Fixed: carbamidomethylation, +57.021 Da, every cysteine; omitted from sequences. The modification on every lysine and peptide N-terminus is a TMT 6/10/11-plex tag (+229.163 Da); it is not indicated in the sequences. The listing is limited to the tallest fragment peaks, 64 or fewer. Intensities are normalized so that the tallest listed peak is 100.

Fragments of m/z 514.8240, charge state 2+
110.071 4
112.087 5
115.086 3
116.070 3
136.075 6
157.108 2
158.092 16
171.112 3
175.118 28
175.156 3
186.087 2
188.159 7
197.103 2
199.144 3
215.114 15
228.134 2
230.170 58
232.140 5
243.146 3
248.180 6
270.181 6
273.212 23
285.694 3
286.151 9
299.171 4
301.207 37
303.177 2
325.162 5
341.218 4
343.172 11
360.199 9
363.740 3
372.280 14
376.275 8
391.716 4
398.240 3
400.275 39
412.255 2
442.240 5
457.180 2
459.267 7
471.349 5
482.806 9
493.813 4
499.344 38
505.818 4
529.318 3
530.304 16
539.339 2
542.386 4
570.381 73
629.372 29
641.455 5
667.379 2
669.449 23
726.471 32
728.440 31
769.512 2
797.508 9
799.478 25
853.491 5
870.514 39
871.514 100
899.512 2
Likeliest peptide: AVVAVGAGR
Certainty: near certain
Mods: only the fixed ones; Chemical formula: C42[13C]4H82N13[15N]O12; Precursor mass error: -0.7 ppm; Explained intensity: 69%; From protein: Protein mono-ADP-ribosyltransferase PARP12 (Parp12, Q8BZ20); Measured neutral mass: 1027.633 Da; Order not shown by the fragments: none
Peak annotations: 112.087: imm(R-NH3); 157.108: y(1)-H2O; 158.092: y(1)-NH3; 171.112: VA internal; 175.118: y(1); 186.087: GAG internal; 199.144: VV internal; 215.114: y(2)-NH3; 228.134: AVG internal; 230.170: whole tag; 232.140: y(2); 270.181: VVA internal; 273.212: a(1); 286.151: y(3)-NH3; 299.171: AVGA internal; 301.207: b(1); 303.177: y(3); 343.172: y(4)-NH3; 360.199: y(4); 372.280: a(2); 400.275: b(2); 442.240: y(5)-NH3; 459.267: y(5); 471.349: a(3); 499.344: b(3); 505.818: parent-H2O^2; 530.304: y(6); 542.386: a(4); 570.381: b(4); 629.372: y(7); 641.455: a(5); 669.449: b(5); 726.471: b(6); 728.440: y(8); 769.512: a(7); 797.508: b(7)

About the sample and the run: Derived from Mus musculus. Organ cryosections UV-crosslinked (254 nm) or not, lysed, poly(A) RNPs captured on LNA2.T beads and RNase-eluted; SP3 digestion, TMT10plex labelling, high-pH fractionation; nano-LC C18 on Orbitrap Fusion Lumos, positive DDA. Sample conditions: strain: C57BL/6J; genotype: wild type. Peptides were produced with trypsin as the protease. MS instrument: Orbitrap Fusion Lumos.